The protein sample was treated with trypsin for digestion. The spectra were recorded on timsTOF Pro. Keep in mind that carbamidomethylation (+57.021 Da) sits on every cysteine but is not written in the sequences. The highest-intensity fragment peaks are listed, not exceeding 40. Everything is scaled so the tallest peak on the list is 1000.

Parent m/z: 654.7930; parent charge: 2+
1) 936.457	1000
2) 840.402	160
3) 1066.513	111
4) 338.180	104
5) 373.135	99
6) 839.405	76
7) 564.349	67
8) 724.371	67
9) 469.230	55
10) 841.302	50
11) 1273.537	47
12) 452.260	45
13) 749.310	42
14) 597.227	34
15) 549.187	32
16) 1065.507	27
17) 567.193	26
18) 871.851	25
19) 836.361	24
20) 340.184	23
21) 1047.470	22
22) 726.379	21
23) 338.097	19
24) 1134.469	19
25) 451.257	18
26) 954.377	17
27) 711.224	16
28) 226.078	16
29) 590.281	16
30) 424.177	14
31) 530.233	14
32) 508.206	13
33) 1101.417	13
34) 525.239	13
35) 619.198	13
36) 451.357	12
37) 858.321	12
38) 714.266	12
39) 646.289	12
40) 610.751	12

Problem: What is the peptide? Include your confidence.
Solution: ENEPDCLIYR [99%]

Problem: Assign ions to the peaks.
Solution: 226.078: b2-H2O | 338.180: y2 | 373.135: b3 | 564.349: y4 | 590.281: y9²⁺ | 646.289: p-NH3²⁺ | 724.371: y5 | 839.405: y6 | 841.302: b7-NH3 | 858.321: b7 | 936.457: y7 | 954.377: b8-NH3 | 1065.507: y8 | 1134.469: b9

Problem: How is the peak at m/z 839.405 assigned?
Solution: The ion at m/z 839.405 is y6, corresponding to the last 6 residues (DCLIYR), charge 1+.

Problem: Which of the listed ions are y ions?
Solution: y2, y4, y5, y6, y7, y8 and y9.

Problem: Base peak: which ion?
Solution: At m/z 936.457: y7, corresponding to the last 7 residues (PDCLIYR), charge 1+.